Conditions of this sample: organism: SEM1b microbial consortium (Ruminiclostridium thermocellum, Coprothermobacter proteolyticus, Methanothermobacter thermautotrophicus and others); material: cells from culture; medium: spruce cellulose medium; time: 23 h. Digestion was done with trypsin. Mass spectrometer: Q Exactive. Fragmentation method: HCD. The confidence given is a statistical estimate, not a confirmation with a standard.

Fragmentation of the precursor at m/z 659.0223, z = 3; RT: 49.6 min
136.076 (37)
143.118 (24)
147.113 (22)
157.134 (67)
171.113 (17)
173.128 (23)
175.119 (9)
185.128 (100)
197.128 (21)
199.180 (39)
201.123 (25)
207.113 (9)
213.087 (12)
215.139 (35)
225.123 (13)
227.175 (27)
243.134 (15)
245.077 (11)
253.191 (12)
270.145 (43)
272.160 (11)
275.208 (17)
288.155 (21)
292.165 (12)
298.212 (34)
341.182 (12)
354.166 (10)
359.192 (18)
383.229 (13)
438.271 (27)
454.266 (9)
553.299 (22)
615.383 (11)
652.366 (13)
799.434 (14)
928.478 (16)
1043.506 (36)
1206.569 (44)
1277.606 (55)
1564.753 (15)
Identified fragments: y_1 +K 147.113; y_2 +K 275.208; y_3 +Y 438.271; y_4 +D 553.299; y_5 +V 652.366; y_6 +F 799.434; y_7 +E 928.478; y_8 +N[Deamidated] 1043.506; y_9 +Y 1206.569; y_10 +A 1277.606; y_13 +SSI 1564.753; b_2 +IA 185.128; b_3 +I 298.212; a_2 157.134; LS-CO internal 173.128; IL-CO internal 199.180; LS internal 201.123; IL internal 227.175; N[Deamidated]E internal 245.077; LSS-H2O internal 270.145; SIA internal 272.160; LSS internal 288.155; YK internal 292.165; SSIA internal 359.192; imm. Y 136.076
What it could be: {"IAILSSIAYN[Deamidated]EFVDYKK": 0.99}
Modified residues: deamidation on N10
Elemental formula: C93H143N19O28
Matched intensity: 77%
Backbone bonds with an ion: 13 of 16
Protein's organism: Acetivibrio thermocellus
Precursor neutral mass: 1974.045 Da